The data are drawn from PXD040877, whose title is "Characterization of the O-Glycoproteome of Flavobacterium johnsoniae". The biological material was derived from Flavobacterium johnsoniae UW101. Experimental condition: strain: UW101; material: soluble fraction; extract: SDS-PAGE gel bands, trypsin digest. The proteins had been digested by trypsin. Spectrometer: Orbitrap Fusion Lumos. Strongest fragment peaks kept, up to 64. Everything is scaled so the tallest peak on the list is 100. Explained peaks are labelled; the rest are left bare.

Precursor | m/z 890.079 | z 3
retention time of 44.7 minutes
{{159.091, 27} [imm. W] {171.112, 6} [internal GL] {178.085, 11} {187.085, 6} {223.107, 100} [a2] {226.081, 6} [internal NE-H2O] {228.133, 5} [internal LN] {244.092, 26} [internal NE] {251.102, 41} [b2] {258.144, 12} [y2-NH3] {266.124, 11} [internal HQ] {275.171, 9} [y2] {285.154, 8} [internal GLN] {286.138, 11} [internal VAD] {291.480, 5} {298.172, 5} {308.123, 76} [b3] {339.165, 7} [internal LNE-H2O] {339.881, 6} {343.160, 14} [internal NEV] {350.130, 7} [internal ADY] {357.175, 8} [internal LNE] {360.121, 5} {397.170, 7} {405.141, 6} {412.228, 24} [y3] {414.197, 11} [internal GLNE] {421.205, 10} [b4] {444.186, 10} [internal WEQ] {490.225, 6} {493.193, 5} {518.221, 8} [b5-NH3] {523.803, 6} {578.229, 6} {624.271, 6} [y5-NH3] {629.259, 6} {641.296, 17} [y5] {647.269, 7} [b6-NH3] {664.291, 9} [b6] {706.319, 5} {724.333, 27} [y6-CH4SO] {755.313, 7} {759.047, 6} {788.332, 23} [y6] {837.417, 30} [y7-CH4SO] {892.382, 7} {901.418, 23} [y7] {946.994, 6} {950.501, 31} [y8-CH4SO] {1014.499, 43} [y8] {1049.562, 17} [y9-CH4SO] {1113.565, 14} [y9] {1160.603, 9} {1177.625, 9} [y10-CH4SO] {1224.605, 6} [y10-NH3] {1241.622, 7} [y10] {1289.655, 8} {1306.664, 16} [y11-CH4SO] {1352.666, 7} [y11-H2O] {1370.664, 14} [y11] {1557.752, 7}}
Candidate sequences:
* SYGLNEVADYWEQVIIM[Oxidation]NDHQK - very high, 99%
Molecular formula: C118H174N30O39S
Calculated monoisotopic mass: 2667.2275 Da
Matched intensity: 85%
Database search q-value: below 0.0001
Protein: UDP-glucose 6-dehydrogenase (Fjoh_0358, A5FN20)
Position in protein: 291-312
Taxon: Flavobacterium johnsoniae
Observed mass: 2667.215 Da
Residues whose order the peaks leave open: S1-Y2, N5-E6, V7-W11, N18-D19, Q21-K22